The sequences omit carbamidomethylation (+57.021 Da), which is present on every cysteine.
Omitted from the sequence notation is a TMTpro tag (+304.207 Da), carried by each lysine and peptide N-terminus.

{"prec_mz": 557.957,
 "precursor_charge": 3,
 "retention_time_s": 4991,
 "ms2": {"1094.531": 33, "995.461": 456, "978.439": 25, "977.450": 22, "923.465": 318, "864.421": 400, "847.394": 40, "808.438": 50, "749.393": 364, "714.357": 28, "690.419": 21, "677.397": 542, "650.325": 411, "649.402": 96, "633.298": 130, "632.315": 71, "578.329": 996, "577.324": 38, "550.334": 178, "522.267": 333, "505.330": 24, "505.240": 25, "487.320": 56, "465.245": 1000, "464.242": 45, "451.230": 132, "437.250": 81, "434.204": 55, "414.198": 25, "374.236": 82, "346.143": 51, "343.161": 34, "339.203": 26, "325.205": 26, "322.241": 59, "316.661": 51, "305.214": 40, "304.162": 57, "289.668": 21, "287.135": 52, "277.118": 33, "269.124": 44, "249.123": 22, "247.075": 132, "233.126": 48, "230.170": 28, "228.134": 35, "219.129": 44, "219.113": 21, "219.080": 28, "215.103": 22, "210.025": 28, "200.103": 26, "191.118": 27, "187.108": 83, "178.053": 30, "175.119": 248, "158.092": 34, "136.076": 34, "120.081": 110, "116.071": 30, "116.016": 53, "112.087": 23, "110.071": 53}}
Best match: CLVMDVQAFER, probability 99%
Mods: only the fixed ones
Elemental formula: C66[13C]7H119N17[15N]2O21S2
Matched intensity: 89%
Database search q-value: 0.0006
Protein match: cAMP-dependent protein kinase type II-alpha regulatory subunit (Prkar2a, P12367)
Protein positions: 356-366
Measured neutral mass: 1670.849 Da
Explained peaks: immonium R-NH3 112.087, immonium F 120.081, y1-NH3 158.092, y1 175.119, internal DV-CO 187.108, internal AF-CO 191.118, internal QA 200.103, internal DV 215.103, internal MD-CO 219.080, internal AF 219.113, internal VQ 228.134, internal MD 247.075, internal FE-CO 249.123, internal FE 277.118, y2-NH3 287.135, y2 304.162, cleaved tag 305.214, y5-H2O++ 316.661, internal DVQ 343.161, internal VMD 346.143, internal DVQA 414.198, y3-NH3 434.204, a1 437.250, y3 451.230, b1 465.245, y4-NH3 505.240, y4 522.267, a2 550.334, b2 578.329, y5-H2O 632.315, y5-NH3 633.298, a3 649.402, y5 650.325, b3 677.397, y6 749.393, b4 808.438, y7-NH3 847.394, y7 864.421, b5 923.465, y8-H2O 977.450, y8-NH3 978.439, y8 995.461, y9 1094.531

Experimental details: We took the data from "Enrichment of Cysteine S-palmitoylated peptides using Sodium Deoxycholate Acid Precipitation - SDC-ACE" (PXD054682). The study's record names Acyrthosiphon pisum and Mus musculus. Sample conditions: material: tissue membrane protein fraction (pooled TMT mix of six tissues); tmt channels: kidney, heart, brain, liver, brown adipose tissue, white adipose tissue (2 replicates each), tissue mixture; extract: SDC-ACE enriched de-palmitoylated peptides; method: TMTpro labelling, high pH RP fractionation, Orbitrap Exploris 480, HCD; fraction: high pH fraction 04. Digestion of the proteins employed trypsin. Precursors were fragmented using HCD.